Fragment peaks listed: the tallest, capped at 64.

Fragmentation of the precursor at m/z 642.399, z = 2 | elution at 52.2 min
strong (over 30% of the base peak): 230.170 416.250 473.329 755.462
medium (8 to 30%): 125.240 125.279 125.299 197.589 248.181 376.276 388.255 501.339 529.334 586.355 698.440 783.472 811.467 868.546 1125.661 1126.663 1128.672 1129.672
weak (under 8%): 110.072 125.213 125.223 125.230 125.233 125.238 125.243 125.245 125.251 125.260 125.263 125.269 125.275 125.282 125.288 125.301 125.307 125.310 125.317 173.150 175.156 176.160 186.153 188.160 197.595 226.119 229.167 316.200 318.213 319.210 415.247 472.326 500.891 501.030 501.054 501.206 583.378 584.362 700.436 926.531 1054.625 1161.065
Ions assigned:
376.276 y1
473.329 y2
698.440 y4
755.462 y5
868.546 y6
416.250 b1
529.334 b2
586.355 b3
811.467 b5
583.378 y3-H2O
584.362 y3-NH3
388.255 a1
501.339 a2
783.472 a5
226.119 int PQ
230.170 tag ion
Likeliest peptide: (tmt)-WLGPQPK(tmt)
Probability correct: 0.98
Elemental formula: C56[13C]8H100N12[15N]2O13
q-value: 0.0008
Source protein: Glutathione S-transferase kappa (gstk1, A0A8C4ZDY6)
Organism: Gadus morhua
Observed mass: 1282.783 Da
Stretches of unproven order: P4-Q5

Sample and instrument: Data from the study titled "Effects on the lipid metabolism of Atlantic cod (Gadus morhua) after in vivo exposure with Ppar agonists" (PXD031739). The sample was taken from Gadus morhua. Recorded for this sample: material: liver. enzyme=trypsin. Instrument and fragmentation method: Q Exactive, HCD.